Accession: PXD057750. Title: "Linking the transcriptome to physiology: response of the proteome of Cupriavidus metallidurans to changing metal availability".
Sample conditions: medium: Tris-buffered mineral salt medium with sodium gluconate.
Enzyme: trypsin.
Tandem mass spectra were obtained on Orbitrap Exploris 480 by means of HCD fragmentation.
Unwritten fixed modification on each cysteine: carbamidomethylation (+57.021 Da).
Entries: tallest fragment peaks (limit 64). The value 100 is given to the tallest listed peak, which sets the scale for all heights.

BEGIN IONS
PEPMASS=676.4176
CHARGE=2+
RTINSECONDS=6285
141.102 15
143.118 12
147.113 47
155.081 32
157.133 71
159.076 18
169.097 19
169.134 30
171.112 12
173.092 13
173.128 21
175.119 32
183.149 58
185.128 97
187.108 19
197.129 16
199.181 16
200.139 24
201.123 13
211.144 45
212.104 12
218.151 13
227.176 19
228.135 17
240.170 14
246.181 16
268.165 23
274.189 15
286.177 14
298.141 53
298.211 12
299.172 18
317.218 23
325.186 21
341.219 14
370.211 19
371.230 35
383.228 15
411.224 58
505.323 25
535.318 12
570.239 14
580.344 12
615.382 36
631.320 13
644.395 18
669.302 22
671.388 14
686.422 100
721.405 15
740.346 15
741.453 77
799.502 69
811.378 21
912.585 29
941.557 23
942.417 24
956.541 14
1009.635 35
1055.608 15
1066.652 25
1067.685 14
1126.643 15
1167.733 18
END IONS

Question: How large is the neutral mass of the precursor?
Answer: Applying (m/z − 1.00728) × 2 yields 1350.821 Da.

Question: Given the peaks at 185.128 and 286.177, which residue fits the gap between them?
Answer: Delta = 101.049; match: threonine (T) (residue mass 101.048).

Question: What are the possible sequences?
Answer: IATGPLLANALAVK
ID confidence: high, 99%

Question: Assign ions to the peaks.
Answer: 147.113 (y1) | 157.133 (a2) | 185.128 (b2) | 246.181 (y2) | 268.165 (b3-H2O) | 286.177 (b3) | 298.211 (internal LLA) | 299.172 (internal LAN) | 317.218 (y3) | 325.186 (b4-H2O) | 370.211 (internal LANA) | 505.323 (y10++) | 535.318 (b6-H2O) | 580.344 (internal PLLANA) | 615.382 (y6) | 686.422 (y7) | 799.502 (y8) | 912.585 (y9) | 1009.635 (y10) | 1066.652 (y11)

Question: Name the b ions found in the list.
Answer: b2 and b3.

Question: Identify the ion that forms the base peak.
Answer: The peak at m/z 686.422 is y7: the last 7 residues (ANALAVK), charge 1+.

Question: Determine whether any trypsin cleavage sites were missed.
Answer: Count: 0.